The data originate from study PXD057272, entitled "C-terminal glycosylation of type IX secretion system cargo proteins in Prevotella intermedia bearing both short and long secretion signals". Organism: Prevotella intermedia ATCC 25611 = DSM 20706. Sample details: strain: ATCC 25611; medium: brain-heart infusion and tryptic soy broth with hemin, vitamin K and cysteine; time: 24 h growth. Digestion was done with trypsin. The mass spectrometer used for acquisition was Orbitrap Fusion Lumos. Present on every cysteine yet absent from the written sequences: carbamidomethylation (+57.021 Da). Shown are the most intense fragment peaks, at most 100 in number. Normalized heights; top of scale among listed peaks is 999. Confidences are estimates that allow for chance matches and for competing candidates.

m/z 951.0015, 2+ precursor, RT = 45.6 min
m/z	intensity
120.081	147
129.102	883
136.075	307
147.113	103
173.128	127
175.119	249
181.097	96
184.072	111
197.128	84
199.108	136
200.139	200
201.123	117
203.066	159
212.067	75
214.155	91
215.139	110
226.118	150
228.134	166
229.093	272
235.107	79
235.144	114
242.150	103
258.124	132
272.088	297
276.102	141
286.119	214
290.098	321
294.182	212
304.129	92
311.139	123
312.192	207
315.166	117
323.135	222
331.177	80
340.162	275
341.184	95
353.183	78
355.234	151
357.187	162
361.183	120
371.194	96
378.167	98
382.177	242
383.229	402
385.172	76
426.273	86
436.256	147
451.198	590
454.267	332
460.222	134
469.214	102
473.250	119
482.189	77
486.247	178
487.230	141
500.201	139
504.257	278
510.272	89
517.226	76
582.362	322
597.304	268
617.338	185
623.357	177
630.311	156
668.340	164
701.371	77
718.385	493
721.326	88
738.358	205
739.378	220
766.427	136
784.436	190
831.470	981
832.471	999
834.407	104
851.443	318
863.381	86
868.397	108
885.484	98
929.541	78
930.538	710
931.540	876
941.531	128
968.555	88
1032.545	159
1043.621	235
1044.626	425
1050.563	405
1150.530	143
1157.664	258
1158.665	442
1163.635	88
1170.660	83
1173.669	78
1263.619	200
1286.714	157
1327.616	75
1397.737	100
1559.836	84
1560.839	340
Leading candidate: NNKFYAIPTIAAKW(+15.99)TF 0.75
Measured neutral mass: 1899.988 Da
Matched peaks: Imm-F at 120.081; Imm-Y at 136.075; b2-NH3+ at 212.067; b2+ at 229.093; int IPT-H2O at 294.182; int IPT at 312.192; b3-NH3+ at 340.162; b3+ at 357.187; int FYA at 382.177; int AIPT at 383.229; y3-H2O+ at 451.198; int PTIAA at 454.267; int AAKW(+15.99) at 473.250; b4-H2O+ at 486.247; b4-NH3+ at 487.230; b4+ at 504.257; int KFYA at 510.272; int PTIAAK at 582.362; y4+ at 597.304; b11++ at 617.338; y5+ at 668.340; b6-NH3+ at 721.326; b6+ at 738.358; y6+ at 739.378; b7-NH3+ at 834.407; b7+ at 851.443; y9-H2O+ at 1032.545; y9+ at 1050.563; y12+ at 1397.737